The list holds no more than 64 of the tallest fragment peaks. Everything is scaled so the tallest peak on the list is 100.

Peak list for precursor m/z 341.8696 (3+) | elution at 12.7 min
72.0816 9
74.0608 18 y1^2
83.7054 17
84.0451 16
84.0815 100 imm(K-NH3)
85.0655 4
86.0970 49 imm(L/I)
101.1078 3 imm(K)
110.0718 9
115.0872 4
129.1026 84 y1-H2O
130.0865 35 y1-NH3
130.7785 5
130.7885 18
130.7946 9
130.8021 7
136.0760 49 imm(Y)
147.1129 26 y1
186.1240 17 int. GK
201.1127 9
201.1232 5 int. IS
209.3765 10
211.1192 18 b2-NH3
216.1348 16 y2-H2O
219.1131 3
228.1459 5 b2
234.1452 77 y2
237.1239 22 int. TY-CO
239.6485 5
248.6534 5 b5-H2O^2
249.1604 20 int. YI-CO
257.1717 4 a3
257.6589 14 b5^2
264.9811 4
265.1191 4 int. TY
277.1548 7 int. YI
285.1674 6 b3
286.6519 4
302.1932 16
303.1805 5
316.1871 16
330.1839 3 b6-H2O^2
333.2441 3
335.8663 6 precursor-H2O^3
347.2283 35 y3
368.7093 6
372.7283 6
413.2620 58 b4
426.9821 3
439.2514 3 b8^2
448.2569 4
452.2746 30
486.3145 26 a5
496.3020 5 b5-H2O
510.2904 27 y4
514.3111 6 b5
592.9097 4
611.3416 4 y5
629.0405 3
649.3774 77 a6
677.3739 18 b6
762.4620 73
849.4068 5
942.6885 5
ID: ARGKTYISK (0.99)
Modifications: none; Calculated mass: 1022.5873 Da; Matched intensity: 73%; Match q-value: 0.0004

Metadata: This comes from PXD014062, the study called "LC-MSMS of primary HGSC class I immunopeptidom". Species of origin: Homo sapiens. No protease was used to prepare these peptides. Which instrument? Q Exactive HF.